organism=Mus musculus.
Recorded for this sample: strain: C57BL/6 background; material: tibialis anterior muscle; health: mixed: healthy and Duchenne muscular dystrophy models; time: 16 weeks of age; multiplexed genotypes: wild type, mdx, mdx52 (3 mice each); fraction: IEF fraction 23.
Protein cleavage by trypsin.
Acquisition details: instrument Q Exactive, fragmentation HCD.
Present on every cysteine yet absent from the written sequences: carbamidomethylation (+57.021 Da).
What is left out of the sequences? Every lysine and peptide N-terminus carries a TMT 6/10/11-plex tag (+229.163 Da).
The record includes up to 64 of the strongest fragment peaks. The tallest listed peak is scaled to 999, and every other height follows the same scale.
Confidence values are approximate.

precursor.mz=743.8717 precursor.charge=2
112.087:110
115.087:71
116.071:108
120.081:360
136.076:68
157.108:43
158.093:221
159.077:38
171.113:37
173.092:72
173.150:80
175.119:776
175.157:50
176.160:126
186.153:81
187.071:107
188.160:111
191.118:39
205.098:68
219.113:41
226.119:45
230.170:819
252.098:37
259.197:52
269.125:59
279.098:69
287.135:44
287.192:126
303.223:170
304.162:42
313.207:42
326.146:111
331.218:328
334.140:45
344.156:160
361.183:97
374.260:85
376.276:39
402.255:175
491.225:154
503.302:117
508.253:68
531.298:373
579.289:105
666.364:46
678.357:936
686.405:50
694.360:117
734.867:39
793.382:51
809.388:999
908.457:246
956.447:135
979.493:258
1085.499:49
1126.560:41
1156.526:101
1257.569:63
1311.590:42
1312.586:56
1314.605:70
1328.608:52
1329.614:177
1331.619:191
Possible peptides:
1. TAEYDVAFGER, 99%
Elemental formula: C63[13C]4H100N15[15N]O22 | Protein: Collagen alpha-1(VI) chain (Col6a1, Q04857) | Position in protein: 988-998 | Taxon: Mus musculus | Order not shown by the fragments: none
Fragment annotation:
112.087:110 = imm(R-NH3)
115.087:71 = unknown
116.071:108 = unknown
120.081:360 = imm(F)
136.076:68 = imm(Y)
157.108:43 = y(1)-H2O
158.093:221 = y(1)-NH3
159.077:38 = internal-GE-CO
171.113:37 = internal-VA
173.092:72 = unknown
173.150:80 = unknown
175.119:776 = y(1)
175.157:50 = unknown
176.160:126 = unknown
186.153:81 = unknown
187.071:107 = internal-GE
188.160:111 = unknown
191.118:39 = internal-AF-CO
205.098:68 = internal-FG
219.113:41 = internal-AF
226.119:45 = unknown
230.170:819 = cleaved tag
252.098:37 = unknown
259.197:52 = unknown
269.125:59 = unknown
279.098:69 = internal-YD
287.135:44 = y(2)-NH3
287.192:126 = unknown
303.223:170 = a(1)
304.162:42 = y(2)
313.207:42 = unknown
326.146:111 = unknown
331.218:328 = b(1)
334.140:45 = internal-FGE
344.156:160 = y(3)-NH3
361.183:97 = y(3)
374.260:85 = a(2)
376.276:39 = unknown
402.255:175 = b(2)
491.225:154 = y(4)-NH3
503.302:117 = a(3)
508.253:68 = y(4)
531.298:373 = b(3)
579.289:105 = y(5)
666.364:46 = a(4)
678.357:936 = y(6)
686.405:50 = unknown
694.360:117 = b(4)
734.867:39 = precursor-H2O++
793.382:51 = y(7)
809.388:999 = b(5)
908.457:246 = b(6)
956.447:135 = y(8)
979.493:258 = b(7)
1085.499:49 = y(9)
1126.560:41 = b(8)
1156.526:101 = y(10)
1257.569:63 = unknown
1311.590:42 = unknown
1312.586:56 = unknown
1314.605:70 = unknown
1328.608:52 = unknown
1329.614:177 = unknown
1331.619:191 = unknown